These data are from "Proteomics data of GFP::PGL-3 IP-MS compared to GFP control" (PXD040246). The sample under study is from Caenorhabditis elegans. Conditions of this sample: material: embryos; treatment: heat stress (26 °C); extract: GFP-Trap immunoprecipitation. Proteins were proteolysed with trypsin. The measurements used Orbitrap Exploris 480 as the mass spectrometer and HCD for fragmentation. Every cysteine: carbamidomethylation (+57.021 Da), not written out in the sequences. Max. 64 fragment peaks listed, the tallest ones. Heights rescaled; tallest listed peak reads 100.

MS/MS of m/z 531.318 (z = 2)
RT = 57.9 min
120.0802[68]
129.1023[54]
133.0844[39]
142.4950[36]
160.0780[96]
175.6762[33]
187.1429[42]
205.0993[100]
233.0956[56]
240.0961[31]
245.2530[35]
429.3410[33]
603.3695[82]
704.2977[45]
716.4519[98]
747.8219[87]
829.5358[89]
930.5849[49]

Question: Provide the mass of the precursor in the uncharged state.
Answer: Evaluating 2 × (m/z − 1.00728) gives 1060.621 Da.

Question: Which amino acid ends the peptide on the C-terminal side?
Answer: Residue: lysine (K).

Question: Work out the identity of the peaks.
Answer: a2 at 205.0993, y6 at 716.4519, y7 at 829.5358, y5 at 603.3695, b2 at 233.0956, y1-H2O at 129.1023, y8 at 930.5849

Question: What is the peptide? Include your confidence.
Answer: MTLIETLLK
Certainty: firm

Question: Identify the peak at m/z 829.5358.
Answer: Peak m/z 829.5358 -> y7: the last 7 residues (LIETLLK), charge 1+.

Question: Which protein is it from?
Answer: Bromodomain adjacent to zinc finger domain protein 1A (athp-2, Q9N5L9), residues 1311 to 1319.

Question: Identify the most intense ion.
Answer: m/z 205.0993 represents a2, namely the first 2 residues (MT), charge 1+, minus CO.

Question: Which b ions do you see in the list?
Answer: b2.